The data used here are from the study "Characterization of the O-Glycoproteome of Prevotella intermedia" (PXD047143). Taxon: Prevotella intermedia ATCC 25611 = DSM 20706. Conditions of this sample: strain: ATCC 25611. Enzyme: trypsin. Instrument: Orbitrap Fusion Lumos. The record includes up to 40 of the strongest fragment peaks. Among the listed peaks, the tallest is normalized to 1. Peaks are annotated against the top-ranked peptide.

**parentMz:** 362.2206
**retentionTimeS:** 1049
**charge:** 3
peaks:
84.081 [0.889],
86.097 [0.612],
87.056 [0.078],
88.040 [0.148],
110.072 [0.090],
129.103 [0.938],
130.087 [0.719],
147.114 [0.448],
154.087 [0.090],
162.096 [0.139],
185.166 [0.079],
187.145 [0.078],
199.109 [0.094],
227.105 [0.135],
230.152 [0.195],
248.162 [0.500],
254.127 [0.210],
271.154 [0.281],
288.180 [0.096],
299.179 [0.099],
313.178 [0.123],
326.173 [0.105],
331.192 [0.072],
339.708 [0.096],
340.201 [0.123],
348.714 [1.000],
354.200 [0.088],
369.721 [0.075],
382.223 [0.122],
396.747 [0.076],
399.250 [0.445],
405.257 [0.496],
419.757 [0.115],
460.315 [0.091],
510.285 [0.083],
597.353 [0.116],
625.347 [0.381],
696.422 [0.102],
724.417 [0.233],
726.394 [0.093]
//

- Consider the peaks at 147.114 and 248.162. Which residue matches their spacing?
  Between the peaks lies a gap of 101.048, matching threonine (T), for which the residue mass is 101.048.

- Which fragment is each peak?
  y1 +K: 147.114
y2 +T: 248.162
y4 +VI: 460.315
b2 +NR: 271.154
b3 +K: 399.250
b5 +PE: 625.347
b5²⁺: 313.178
b6 +V: 724.417
y1-H2O: 129.103
y1-NH3: 130.087
y2-H2O: 230.152
b2-NH3: 254.127
b3-NH3: 382.223
b6-NH3²⁺: 354.200
a1: 87.056
a5: 597.353
a6: 696.422
int. PE-CO: 199.109
int. PE: 227.105
int. PEV: 326.173
Imm-K-NH3: 84.081
Imm-L/I: 86.097

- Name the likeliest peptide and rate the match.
  NRKPEVITK (firm)

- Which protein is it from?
  Major outer membrane protein OmpA (PI172_1321, A0AAD1F7C5), residues 275 to 283 (other genes whose proteins hold it: 11).